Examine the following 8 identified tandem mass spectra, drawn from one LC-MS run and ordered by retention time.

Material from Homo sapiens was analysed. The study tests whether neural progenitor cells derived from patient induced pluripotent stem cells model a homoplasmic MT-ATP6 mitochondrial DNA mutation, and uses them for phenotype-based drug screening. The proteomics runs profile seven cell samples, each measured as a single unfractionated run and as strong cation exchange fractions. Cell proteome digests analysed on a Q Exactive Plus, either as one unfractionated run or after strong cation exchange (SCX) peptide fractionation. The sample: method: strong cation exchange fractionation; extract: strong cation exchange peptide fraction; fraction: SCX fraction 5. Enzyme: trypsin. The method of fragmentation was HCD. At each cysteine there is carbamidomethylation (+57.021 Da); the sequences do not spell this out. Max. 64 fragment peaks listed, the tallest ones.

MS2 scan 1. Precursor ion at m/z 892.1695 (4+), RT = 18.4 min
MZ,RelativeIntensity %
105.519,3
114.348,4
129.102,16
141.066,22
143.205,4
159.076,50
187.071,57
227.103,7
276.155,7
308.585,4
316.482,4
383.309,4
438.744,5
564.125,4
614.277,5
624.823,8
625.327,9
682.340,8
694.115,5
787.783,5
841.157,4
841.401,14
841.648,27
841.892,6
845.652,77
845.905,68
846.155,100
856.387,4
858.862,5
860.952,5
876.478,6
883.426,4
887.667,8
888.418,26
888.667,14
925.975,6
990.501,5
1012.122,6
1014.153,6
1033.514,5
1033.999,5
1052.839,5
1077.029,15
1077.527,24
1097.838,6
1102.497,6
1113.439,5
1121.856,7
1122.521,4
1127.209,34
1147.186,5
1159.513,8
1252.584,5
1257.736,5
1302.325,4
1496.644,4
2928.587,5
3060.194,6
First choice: GEPENEEKEENKSSEETKKDEKDQSKEKEK
Match confidence: strong
Chemical formula: C144H237N41O64
Mass error: -1.7 ppm
Labelled peaks:
129.102,y1-H2O+
159.076,a2+
187.071,b2+
276.155,y2+
438.744,y7++
624.823,y10++
625.327,y10++ isotope
682.340,y11++
845.652,y28++++
845.905,y28++++ isotope
846.155,y28++++ 2nd isotope
858.862,b15++
860.952,y14++
876.478,y7+
887.667,prec-H2O++++
1033.514,y17++
1077.029,y18++
1077.527,y18++ isotope
1127.209,y28+++
1159.513,b20++

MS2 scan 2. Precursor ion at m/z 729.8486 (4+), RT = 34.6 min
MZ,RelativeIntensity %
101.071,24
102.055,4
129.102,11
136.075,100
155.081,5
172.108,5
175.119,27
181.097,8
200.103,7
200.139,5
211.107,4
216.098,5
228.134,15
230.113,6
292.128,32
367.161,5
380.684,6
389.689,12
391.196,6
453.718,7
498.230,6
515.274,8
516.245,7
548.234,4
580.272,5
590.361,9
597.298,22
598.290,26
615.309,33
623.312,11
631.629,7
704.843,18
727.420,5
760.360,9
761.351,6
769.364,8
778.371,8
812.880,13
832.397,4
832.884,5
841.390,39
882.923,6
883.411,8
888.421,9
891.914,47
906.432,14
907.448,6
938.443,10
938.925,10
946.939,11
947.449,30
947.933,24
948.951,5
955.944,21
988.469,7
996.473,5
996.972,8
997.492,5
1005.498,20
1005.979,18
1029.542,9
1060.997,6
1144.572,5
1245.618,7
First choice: QATTNVYQVQTGSEYTDTSNHSSLKR picked at isotope +1
Match confidence: strong
Chemical formula: C121H191N37O47
Labelled peaks:
101.071,a1+
102.055,imm E
136.075,imm Y
172.108,a2+
175.119,y1+
200.103,b2+
200.139,y3-NH3++
216.098,TN internal
228.134,QV internal
230.113,QT internal
292.128,YQ internal
391.196,VYQ internal
498.230,b5-H2O+
515.274,y9++
516.245,b5+
590.361,y5+
597.298,b6-H2O+
615.309,b6+
623.312,y11++
704.843,y12++
727.420,y6+
760.360,b7-H2O+
761.351,b7-NH3+
769.364,y13++
778.371,b7+
812.880,y14++
832.884,y15-NH3++
841.390,y15++
888.421,b8-H2O+
891.914,y16++
906.432,b8+
946.939,y17-H2O++
947.449,y17-H2O++ isotope
955.944,y17++
988.469,b9-NH3+
996.473,y18-H2O++
996.972,y18-NH3++
1005.498,b9+
1029.542,y9+
1060.997,y19-NH3++
1144.572,y10+
1245.618,y11+

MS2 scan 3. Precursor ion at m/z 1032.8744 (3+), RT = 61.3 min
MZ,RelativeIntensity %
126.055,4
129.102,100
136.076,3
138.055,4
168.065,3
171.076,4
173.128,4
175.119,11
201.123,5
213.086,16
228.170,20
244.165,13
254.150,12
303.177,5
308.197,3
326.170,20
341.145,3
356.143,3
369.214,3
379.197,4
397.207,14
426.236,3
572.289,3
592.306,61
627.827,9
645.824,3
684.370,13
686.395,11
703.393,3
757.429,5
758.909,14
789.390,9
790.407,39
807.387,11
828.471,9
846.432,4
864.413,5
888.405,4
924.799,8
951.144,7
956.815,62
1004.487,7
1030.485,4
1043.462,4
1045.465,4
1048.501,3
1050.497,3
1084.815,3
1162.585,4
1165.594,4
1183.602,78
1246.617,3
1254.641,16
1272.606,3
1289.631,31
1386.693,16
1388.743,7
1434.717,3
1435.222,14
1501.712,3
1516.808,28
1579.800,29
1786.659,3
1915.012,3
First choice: VKPPPSPTTEGPSLQPDLAPEEAAGTQRPK picked at isotope +1
Match confidence: strong
Chemical formula: C135H219N37O46
Labelled peaks:
129.102,y1-H2O+
173.128,SL-CO internal
201.123,SL internal
213.086,PD internal
228.170,b2+
244.165,y2+
308.197,b3-NH3+
326.170,PDL internal
341.145,QPD internal
356.143,PEE internal
379.197,PPPS internal
397.207,PDLA internal
426.236,PSLQ internal
592.306,y11++
627.827,y12++
684.370,y13++
686.395,y6+
757.429,y7+
758.909,b15++
790.407,y15++
828.471,y8+
956.815,y28+++
1165.594,y11-H2O+
1183.602,y11+
1254.641,y12+
1388.743,b14+
1434.717,y28++
1435.222,y28++ isotope
1516.808,b15+
1579.800,y15+

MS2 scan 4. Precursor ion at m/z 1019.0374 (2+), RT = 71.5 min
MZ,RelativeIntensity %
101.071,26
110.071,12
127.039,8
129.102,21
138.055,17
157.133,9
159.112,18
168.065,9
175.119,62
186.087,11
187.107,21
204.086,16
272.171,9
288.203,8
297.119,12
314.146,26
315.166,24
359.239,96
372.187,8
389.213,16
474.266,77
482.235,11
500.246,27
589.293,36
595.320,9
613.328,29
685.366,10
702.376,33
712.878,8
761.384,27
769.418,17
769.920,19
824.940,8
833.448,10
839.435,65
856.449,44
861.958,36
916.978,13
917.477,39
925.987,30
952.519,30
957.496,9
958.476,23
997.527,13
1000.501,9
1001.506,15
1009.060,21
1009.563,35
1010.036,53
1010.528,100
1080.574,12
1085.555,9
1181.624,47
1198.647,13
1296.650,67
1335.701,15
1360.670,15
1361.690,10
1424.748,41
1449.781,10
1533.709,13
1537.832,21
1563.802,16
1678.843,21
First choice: SVQGQLKDTQLHLDDALR
Match confidence: very strong
Chemical formula: C86H145N27O30
Mass error: -2.4 ppm
Labelled peaks:
101.071,imm Q
110.071,imm H
159.112,a2+
175.119,y1+
186.087,QG internal
187.107,b2+
288.203,y2+
314.146,QGQ internal
315.166,b3+
359.239,y3+
372.187,b4+
474.266,y4+
482.235,b5-H2O+
500.246,b5+
589.293,y5+
595.320,b6-H2O+
613.328,b6+
702.376,y6+
712.878,y12++
769.418,y13++
769.920,y13++ isotope
824.940,y14-NH3++
833.448,y14++
839.435,y7+
856.449,b8+
861.958,y15++
916.978,y16-H2O++
917.477,y16-NH3++
925.987,y16++
952.519,y8+
957.496,b9+
1010.036,prec-H2O++
1010.528,prec-NH3++
1080.574,y9+
1085.555,b10+
1181.624,y10+
1198.647,b11+
1296.650,y11+
1335.701,b12+
1424.748,y12+
1537.832,y13+
1563.802,b14+
1678.843,b15+

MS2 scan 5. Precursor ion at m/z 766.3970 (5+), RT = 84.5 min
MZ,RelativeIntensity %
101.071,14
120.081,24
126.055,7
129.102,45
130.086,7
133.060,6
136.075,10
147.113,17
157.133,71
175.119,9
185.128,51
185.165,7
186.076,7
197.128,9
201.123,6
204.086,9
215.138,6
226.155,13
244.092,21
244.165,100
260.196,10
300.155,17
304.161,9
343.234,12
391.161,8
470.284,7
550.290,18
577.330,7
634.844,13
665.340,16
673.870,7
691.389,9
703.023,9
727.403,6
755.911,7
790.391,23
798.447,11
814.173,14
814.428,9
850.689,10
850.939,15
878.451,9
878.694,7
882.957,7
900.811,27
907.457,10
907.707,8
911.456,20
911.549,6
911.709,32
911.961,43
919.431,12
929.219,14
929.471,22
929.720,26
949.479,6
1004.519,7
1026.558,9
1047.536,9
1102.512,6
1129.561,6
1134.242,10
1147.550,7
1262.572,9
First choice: LADQFLEEQKQETQKIQSNDGKELDINNQVVPK picked at isotope +1
Match confidence: strong
Chemical formula: C164H268N46O59
Labelled peaks:
101.071,imm Q
120.081,imm F
129.102,y1-H2O+
130.086,y1-NH3+
147.113,y1+
157.133,a2+
185.128,b2+
226.155,y2-H2O+
244.165,y2+
300.155,b3+
343.234,y3+
391.161,DQF internal
634.844,y11++
727.403,y13++
798.447,y7+
949.479,y17++
1026.558,y9+

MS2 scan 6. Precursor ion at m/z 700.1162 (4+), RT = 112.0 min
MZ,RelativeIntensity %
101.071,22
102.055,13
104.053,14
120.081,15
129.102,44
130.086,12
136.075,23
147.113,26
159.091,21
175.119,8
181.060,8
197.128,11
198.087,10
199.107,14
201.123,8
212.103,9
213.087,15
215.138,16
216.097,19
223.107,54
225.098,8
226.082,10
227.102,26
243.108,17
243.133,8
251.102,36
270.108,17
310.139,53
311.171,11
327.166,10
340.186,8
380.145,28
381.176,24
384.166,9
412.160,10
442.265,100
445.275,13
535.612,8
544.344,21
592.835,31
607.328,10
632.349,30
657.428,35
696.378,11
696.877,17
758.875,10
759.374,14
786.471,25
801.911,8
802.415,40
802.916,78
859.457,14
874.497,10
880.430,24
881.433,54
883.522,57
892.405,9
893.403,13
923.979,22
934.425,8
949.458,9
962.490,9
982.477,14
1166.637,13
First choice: QNWEDTKDKYLLPPDAPELVQAVK
Match confidence: strong
Chemical formula: C127H197N31O40
Mass error: +0.8 ppm
Labelled peaks:
101.071,a1+
102.055,imm E
129.102,y1-H2O+
130.086,y1-NH3+
136.075,imm Y
147.113,y1+
159.091,imm W
225.098,b2-H2O+
226.082,b2-NH3+
243.108,b2+
310.139,PPD internal
340.186,PEL internal
381.176,PPDA internal
412.160,b3-NH3+
442.265,y8++
445.275,y4+
544.344,y5+
632.349,y12++
657.428,y6+
758.875,b12-H2O++
759.374,b12-H2O++ isotope
786.471,y7+
883.522,y8+
949.458,b16-NH3++
1166.637,y11+

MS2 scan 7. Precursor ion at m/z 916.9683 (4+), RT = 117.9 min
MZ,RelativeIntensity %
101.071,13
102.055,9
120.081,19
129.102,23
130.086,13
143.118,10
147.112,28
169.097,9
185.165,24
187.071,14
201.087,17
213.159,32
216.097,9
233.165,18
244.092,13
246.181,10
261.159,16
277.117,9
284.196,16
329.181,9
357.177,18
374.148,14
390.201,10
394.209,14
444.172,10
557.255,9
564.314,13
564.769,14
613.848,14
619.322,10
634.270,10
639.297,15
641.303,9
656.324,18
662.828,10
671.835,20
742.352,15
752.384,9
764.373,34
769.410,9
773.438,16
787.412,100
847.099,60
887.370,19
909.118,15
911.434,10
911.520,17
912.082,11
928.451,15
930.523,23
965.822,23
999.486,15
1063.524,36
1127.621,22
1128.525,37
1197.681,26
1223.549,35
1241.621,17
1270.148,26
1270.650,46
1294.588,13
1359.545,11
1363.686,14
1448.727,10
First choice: VLAENEIGIGEPCETTEPVKAAEVPAPIRDLSMK picked at isotope +1
Match confidence: strong
Chemical formula: C158H263N41O54S2
Labelled peaks:
102.055,imm E
129.102,y1-H2O+
130.086,y1-NH3+
147.112,y1+
185.165,a2+
213.159,b2+
284.196,b3+
357.177,NEI internal
444.172,AENE internal
564.314,y10++
613.848,y11++
639.297,b6-NH3+
656.324,b6+
752.384,b7-NH3+
769.410,b7+
847.099,y23+++
909.118,y25+++
911.520,y17++
965.822,y27+++
1127.621,y10+
1270.148,y23++
1270.650,y23++ isotope

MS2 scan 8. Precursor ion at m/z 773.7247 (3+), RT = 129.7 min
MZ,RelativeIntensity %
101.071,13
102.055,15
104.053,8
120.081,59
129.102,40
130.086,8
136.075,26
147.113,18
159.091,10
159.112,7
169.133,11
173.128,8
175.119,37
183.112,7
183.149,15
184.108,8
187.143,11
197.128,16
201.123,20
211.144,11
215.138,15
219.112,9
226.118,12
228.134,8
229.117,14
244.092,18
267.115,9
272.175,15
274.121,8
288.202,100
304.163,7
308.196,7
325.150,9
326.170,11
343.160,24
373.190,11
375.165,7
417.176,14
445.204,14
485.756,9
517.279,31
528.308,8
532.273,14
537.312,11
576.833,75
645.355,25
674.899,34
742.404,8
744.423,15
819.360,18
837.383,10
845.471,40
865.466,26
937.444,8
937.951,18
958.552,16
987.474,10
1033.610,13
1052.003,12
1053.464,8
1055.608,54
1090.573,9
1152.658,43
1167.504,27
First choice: NKDSPYNFSNPPITVLEDIR
Match confidence: very strong
Chemical formula: C103H159N27O34
Mass error: -0.9 ppm
Labelled peaks:
102.055,imm E
120.081,imm F
136.075,imm Y
173.128,TV-CO internal
175.119,y1+
183.112,TV-H2O internal
183.149,PI-CO internal
187.143,IT-CO internal
197.128,IT-H2O internal
201.123,TV internal
211.144,PI internal
215.138,IT internal
226.118,b2-NH3+
229.117,DI internal
288.202,y2+
308.196,PPI internal
375.165,PYN internal
445.204,b4+
528.308,y9++
532.273,y4+
576.833,y10++
645.355,y5+
744.423,y6+
819.360,b7+
845.471,y7+
958.552,y8+
1053.464,b9+
1055.608,y9+
1152.658,y10+
1167.504,b10+